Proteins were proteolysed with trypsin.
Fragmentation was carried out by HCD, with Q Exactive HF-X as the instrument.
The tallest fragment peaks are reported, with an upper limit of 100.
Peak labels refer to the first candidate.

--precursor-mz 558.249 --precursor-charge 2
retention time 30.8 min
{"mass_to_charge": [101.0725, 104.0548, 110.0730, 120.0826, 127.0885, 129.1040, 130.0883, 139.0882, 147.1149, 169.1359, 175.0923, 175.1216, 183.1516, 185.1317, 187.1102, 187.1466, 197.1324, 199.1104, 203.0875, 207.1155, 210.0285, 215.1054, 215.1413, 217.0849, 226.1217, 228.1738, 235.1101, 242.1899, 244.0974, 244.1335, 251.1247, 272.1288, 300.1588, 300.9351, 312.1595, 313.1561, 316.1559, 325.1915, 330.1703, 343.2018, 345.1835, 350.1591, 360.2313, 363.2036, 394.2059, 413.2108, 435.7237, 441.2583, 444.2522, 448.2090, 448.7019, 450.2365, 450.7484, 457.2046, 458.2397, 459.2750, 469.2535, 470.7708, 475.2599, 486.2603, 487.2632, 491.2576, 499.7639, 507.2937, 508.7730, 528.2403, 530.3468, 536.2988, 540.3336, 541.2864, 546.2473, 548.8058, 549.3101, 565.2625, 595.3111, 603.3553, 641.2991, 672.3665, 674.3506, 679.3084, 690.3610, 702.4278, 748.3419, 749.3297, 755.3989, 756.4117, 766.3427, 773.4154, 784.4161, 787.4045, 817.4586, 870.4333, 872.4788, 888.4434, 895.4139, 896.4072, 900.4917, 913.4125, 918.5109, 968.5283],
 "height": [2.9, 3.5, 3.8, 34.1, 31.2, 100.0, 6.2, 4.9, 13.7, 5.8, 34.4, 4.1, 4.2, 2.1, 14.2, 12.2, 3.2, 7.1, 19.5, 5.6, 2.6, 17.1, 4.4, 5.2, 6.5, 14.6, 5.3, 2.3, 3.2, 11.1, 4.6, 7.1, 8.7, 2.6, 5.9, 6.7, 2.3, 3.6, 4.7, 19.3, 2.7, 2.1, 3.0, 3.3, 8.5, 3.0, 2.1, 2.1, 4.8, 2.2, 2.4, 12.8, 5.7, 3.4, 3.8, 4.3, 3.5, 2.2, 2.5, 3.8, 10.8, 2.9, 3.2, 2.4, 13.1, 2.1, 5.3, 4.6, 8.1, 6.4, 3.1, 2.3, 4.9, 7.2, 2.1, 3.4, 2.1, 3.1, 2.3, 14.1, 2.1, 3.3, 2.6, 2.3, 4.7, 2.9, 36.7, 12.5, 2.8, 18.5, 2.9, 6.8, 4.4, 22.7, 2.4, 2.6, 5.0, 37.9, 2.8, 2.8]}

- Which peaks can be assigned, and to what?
  y1+ = 175.1216, y3+ = 363.2036, y4+ = 450.2365, y5+ = 565.2625, y6+ = 679.3084, y7+ = 766.3427, y8+ = 913.4125, b2+ = 203.0875, b3+ = 350.1591, y8-H2O++ = 448.2090, a2+ = 175.0923, Imm-M = 104.0548, Imm-F = 120.0826

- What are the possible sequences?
  AMFSNDSSTR
Chance of being right: 0.99

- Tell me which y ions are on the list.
  y1, y3, y4, y5, y6, y7 and y8.